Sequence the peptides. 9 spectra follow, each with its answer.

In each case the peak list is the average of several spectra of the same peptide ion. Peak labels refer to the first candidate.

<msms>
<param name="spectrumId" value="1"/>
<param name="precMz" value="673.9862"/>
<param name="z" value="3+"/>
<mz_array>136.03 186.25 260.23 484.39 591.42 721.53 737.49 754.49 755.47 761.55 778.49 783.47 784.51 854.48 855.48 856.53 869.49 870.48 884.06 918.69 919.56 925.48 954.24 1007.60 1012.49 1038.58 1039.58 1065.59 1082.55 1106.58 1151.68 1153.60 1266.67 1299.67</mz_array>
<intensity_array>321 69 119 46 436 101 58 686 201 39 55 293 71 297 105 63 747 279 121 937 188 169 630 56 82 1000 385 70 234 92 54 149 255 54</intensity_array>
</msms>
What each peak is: 260.23 = y2, 591.42 = y5, 754.49 = y6, 869.49 = y7, 1299.67 = y11, 918.69 = y16++, 954.24 = y17++, 721.53 = b7, 1038.58 = b10, 1151.68 = b11, 1266.67 = b12, 737.49 = y6-NH3, 136.03 = imm(Y), 755.47 = y6 isotope, 870.48 = y7 isotope, 1039.58 = b10 isotope
Match: LAAPRPDDSDLDYNGC[+57.0215]LK (90%)
Modifications: carbamidomethylation on C16 | Matched intensity: 74%

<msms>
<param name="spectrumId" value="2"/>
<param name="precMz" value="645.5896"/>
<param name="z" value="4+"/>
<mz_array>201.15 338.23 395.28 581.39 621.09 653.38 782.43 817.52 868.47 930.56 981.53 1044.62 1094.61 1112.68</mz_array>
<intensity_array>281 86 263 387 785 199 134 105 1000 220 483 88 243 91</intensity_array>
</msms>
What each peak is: 338.23 = y2, 395.28 = y3, 581.39 = y4, 868.47 = y7, 981.53 = y8, 1094.61 = y9, 817.52 = b8, 930.56 = b9, 621.09 = b12-H2O++, 1112.68 = b11-H2O or b21-H2O++
Match: GVVHTHEGILSQVQILSEAWGYR (90%)
Modifications: none | Matched intensity: 84%

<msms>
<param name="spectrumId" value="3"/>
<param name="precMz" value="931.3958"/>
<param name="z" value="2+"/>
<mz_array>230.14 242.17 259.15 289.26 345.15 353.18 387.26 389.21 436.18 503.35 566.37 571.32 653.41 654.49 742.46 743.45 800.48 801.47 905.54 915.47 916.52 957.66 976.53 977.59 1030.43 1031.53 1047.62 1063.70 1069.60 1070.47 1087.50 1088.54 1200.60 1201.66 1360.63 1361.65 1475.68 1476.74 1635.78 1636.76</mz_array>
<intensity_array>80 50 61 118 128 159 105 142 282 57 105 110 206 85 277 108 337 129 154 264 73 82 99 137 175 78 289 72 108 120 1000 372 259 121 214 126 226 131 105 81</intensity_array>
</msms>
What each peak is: 289.26 = y2, 566.37 = y4, 653.41 = y5, 800.48 = y6, 915.47 = y7, 1030.43 = y8, 1087.50 = y9, 1200.60 = y10, 1360.63 = y11, 1475.68 = y12, 1635.78 = y13, 387.26 = b3, 1070.47 = y9-NH3, 654.49 = y5 isotope, 801.47 = y6 isotope, 916.52 = y7 isotope, 1031.53 = y8 isotope, 1088.54 = y9 isotope, 1201.66 = y10 isotope, 1361.65 = y11 isotope, 1476.74 = y12 isotope, 1636.76 = y13 isotope
Match: IIC[+57.0215]DC[+57.0215]IGDDFSNYNR (99%)
Modifications: carbamidomethylation on C3 and carbamidomethylation on C5 | Matched intensity: 65%

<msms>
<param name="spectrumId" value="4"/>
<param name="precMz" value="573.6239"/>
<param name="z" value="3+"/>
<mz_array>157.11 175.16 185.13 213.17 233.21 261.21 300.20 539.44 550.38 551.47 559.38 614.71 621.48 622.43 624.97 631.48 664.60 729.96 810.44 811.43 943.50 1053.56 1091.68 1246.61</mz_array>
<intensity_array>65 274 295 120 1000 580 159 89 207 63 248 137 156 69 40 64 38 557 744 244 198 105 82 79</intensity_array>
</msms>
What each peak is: 175.16 = y1, 810.44 = y6, 559.38 = y9++, 1246.61 = y10, 729.96 = y12++, 261.21 = b2, 157.11 = y1-H2O, 550.38 = y9-H2O++, 614.71 = y10-H2O++, 233.21 = a2, 631.48 = a6, 811.43 = y6 isotope
Match: IFVIEGLHPM[+15.9949]FDER (90%)
Modifications: oxidation on M10 | Matched intensity: 75%

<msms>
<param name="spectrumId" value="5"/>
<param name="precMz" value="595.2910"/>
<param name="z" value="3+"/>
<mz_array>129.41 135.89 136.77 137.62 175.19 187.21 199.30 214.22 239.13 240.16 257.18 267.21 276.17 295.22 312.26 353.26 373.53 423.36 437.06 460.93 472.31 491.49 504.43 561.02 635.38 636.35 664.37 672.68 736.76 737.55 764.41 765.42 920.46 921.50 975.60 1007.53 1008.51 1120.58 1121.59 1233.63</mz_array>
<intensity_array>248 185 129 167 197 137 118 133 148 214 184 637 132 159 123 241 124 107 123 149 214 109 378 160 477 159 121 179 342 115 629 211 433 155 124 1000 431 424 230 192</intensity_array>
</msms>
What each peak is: 175.19 = y1, 312.26 = y2, 472.31 = y3, 635.38 = y4, 764.41 = y5, 920.46 = y7, 460.93 = y7++, 1007.53 = y8, 504.43 = y8++, 1120.58 = y9, 561.02 = y9++, 1233.63 = y10, 295.22 = b2, 423.36 = b3, 276.17 = b4++, 664.37 = b5, 736.76 = b12++, 267.21 = a2, 636.35 = y4 isotope, 765.42 = y5 isotope, 1008.51 = y8 isotope, 1121.59 = y9 isotope
Match: FFQQIISGVEYC[+57.0215]HR (99%)
Modifications: carbamidomethylation on C12 | Matched intensity: 71%

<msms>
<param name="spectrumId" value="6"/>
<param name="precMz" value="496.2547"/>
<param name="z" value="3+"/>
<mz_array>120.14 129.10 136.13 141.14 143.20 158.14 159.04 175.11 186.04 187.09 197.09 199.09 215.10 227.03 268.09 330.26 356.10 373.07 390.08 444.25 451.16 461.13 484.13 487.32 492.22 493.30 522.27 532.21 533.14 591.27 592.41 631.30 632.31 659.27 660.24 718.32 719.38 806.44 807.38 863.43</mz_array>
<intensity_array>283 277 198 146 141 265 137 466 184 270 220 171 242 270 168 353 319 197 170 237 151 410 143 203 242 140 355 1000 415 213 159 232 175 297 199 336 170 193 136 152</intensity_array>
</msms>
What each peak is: 175.11 = y1, 390.08 = y3, 461.13 = y4, 532.21 = y5, 631.30 = y6, 718.32 = y7, 215.10 = b2, 197.09 = b2-H2O, 268.09 = b3-H2O, 187.09 = a2, 533.14 = y5 isotope, 719.38 = y7 isotope
Match: ITAPEEQSVAANTR (99%)
Modifications: none | Matched intensity: 41%

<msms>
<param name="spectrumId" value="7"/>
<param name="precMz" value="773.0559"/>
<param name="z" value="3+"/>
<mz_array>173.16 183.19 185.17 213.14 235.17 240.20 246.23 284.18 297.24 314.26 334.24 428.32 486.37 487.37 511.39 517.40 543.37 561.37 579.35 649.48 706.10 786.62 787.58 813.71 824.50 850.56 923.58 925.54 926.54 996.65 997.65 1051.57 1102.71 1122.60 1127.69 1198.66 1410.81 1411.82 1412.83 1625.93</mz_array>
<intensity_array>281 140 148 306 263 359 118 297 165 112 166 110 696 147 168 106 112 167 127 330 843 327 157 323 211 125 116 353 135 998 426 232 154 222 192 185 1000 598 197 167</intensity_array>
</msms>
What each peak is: 486.37 = y4, 649.48 = y5, 786.62 = y6, 996.65 = y8, 1127.69 = y9, 1198.66 = y10, 1410.81 = y12, 706.10 = y12++, 1625.93 = y14, 813.71 = y14++, 1102.71 = y20++, 297.24 = b6++, 183.19 = b2-H2O, 240.20 = b3-H2O, 428.32 = b5-H2O, 173.16 = a2, 487.37 = y4 isotope, 787.58 = y6 isotope, 997.65 = y8 isotope, 1411.82 = y12 isotope
Match: ISGTSFVSQPDAMPLHYPLEK (90%)
Modifications: none | Matched intensity: 67%

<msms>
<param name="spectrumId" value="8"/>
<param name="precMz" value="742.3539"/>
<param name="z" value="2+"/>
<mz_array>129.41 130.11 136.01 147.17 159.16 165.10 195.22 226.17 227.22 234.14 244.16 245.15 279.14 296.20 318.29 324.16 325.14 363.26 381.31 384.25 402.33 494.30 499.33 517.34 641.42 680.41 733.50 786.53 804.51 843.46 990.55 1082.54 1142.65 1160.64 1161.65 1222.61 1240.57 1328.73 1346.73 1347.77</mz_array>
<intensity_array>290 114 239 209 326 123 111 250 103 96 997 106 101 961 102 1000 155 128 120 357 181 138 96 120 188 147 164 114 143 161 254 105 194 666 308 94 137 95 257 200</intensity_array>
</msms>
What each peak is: 147.17 = y1, 244.16 = y2, 402.33 = y4, 517.34 = y5, 680.41 = y6, 843.46 = y7, 990.55 = y8, 1160.64 = y10, 1346.73 = y11, 324.16 = b2, 381.31 = b3, 494.30 = b4, 641.42 = b5, 804.51 = b6, 1082.54 = b8, 1240.57 = b10, 130.11 = y1-NH3, 226.17 = y2-H2O, 384.25 = y4-H2O, 499.33 = y5-H2O, 1142.65 = y10-H2O, 1328.73 = y11-H2O, 363.26 = b3-H2O, 786.53 = b6-H2O, 1222.61 = b10-H2O, 296.20 = a2, 733.50 = precursor-H2O++, 136.01 = imm(Y), 159.16 = imm(W), 1161.65 = y10 isotope, 1347.77 = y11 isotope
Match: HWGLFYYDGTPK (99%)
Modifications: none | Matched intensity: 88%

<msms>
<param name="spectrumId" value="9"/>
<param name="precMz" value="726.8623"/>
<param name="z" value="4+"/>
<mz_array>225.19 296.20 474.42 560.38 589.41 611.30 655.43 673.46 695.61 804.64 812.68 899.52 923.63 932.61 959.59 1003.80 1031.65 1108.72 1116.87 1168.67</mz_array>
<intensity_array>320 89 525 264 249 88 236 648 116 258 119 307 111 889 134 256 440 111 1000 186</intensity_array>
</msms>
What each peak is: 474.42 = y4, 589.41 = y5, 932.61 = y8, 1031.65 = y9, 1168.67 = y10, 1003.80 = y18++, 1116.87 = y20++, 225.19 = b2, 296.20 = b3, 560.38 = b5, 673.46 = b6, 899.52 = b8, 812.68 = y14-H2O++, 655.43 = b6-H2O, 1108.72 = b11-H2O, 695.61 = b19-H2O+++
Match: HSATYLPEVAGHEGWTHVETIDSLVR (90%)
Modifications: none | Matched intensity: 91%

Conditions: Biological source: Zea mays. Fragmentation by HCD. Fragment tolerance: 0.5 m/z.